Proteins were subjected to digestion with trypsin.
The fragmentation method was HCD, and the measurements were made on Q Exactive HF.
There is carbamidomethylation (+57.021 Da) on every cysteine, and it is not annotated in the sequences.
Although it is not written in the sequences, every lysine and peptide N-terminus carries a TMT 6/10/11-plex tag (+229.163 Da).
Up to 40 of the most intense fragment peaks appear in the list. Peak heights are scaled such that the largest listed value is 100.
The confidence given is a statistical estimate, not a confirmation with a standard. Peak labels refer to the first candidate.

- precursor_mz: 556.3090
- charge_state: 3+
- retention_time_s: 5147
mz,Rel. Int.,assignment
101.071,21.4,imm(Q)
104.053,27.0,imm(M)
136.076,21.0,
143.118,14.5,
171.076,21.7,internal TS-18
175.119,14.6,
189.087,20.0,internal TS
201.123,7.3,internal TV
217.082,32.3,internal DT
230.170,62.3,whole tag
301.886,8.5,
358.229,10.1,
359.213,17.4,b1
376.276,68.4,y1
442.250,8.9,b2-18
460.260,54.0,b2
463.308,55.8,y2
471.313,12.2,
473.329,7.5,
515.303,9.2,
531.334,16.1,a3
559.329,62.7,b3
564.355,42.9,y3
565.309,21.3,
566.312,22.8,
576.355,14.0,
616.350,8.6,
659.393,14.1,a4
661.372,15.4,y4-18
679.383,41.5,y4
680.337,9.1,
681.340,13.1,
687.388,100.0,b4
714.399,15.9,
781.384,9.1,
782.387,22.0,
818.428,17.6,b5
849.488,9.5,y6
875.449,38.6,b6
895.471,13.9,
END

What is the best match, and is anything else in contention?
ETVQMGLDTSK [99%]

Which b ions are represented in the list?
b1, b2, b3, b4, b5 and b6.

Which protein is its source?
Perilipin-4 (Plin4, O88492), residues 972 to 982.

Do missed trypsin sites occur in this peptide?
No site was missed.

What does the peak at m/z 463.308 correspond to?
m/z 463.308 is assigned as y2, that is, the last 2 residues (SK), charge 1+.